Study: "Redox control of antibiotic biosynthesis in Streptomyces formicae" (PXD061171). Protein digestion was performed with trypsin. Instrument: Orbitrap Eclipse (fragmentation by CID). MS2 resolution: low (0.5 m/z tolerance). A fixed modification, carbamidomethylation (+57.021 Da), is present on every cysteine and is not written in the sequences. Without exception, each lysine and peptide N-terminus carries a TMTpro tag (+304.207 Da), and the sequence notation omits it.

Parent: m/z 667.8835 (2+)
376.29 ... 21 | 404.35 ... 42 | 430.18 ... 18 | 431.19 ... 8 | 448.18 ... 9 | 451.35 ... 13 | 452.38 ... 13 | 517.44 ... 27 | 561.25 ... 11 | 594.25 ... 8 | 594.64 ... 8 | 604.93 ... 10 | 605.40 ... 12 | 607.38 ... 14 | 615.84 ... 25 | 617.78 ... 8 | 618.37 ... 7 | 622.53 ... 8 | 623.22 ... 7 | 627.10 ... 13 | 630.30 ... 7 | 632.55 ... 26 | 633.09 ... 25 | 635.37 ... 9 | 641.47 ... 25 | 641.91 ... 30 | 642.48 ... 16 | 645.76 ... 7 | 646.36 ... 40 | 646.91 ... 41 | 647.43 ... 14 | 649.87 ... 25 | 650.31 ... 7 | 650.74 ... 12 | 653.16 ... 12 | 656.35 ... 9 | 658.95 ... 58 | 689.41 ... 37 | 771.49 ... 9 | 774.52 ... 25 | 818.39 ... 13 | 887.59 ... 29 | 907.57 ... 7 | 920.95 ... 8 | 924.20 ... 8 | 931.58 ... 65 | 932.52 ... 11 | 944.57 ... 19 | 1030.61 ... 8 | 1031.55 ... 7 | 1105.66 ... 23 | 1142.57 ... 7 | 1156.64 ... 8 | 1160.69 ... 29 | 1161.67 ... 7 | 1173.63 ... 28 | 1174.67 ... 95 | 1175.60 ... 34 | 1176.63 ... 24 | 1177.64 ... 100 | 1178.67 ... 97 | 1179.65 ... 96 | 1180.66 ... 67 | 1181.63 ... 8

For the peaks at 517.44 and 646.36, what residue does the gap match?
The interval measures 128.92 and matches glutamate (E), residue mass 129.04.

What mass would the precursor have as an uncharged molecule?
The calculation (m/z − 1.00728) × 2 returns 1333.752 Da.

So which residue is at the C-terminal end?
Arginine (R).

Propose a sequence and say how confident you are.
VLEQLGSER
Estimated confidence: 0.99

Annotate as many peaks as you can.
376.29  a1+
404.35  b1+
448.18  y4+
517.44  b2+
561.25  y5+
618.37  a3+
646.36  b3+
658.95  precursor-H2O++
689.41  y6+
774.52  b4+
818.39  y7+
887.59  b5+
931.58  y8+
932.52  y8+ 13C
944.57  b6+
1142.57  b8-H2O+
1160.69  b8+
1161.67  b8+ 13C

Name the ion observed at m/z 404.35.
Peak m/z 404.35 -> b1+: the first residue (V), charge 1+.

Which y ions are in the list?
y4, y5, y6, y7 and y8.

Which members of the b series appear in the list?
b1, b2, b3, b4, b5, b6 and b8.